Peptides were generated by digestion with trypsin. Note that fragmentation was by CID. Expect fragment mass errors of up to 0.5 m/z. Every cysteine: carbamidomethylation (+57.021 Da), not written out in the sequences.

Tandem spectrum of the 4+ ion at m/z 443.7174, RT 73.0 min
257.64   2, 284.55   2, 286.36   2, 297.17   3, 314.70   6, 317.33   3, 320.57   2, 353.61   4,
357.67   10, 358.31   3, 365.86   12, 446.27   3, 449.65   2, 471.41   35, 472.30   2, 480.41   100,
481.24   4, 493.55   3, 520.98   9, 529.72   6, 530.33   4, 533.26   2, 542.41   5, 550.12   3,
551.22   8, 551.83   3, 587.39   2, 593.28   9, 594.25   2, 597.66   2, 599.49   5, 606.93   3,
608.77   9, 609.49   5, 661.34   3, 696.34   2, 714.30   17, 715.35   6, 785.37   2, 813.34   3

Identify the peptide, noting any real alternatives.
GAHYLGDVATGHFEAAR 99%

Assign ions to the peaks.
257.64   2 [?], 284.55   2 [?], 286.36   2 [?], 297.17   3 [?], 314.70   6 [?], 317.33   3 [y3], 320.57   2 [?], 353.61   4 [?],
357.67   10 [b7++], 358.31   3 [?], 365.86   12 [y6++], 446.27   3 [y4], 449.65   2 [?], 471.41   35 [y9-H2O++], 472.30   2 [?], 480.41   100 [y9++],
481.24   4 [?], 493.55   3 [?], 520.98   9 [y10-H2O++], 529.72   6 [y10++], 530.33   4 [?], 533.26   2 [?], 542.41   5 [b5], 550.12   3 [?],
551.22   8 [?], 551.83   3 [?], 587.39   2 [y11++], 593.28   9 [y5], 594.25   2 [y5 13C], 597.66   2 [?], 599.49   5 [?], 606.93   3 [?],
608.77   9 [?], 609.49   5 [?], 661.34   3 [?], 696.34   2 [b7-H2O], 714.30   17 [b7], 715.35   6 [b7 13C], 785.37   2 [?], 813.34   3 [?]

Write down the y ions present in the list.
y3, y4, y5, y6, y9, y10 and y11.

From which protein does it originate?
Cysteine desulfurase (B9G79_17370, A0A1Z3NCM2, Bdellovibrio bacteriovorus), residues 60 to 76.

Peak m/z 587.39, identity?
m/z 587.39 corresponds to y11++, i.e. the last 11 residues (DVATGHFEAAR), charge 2+.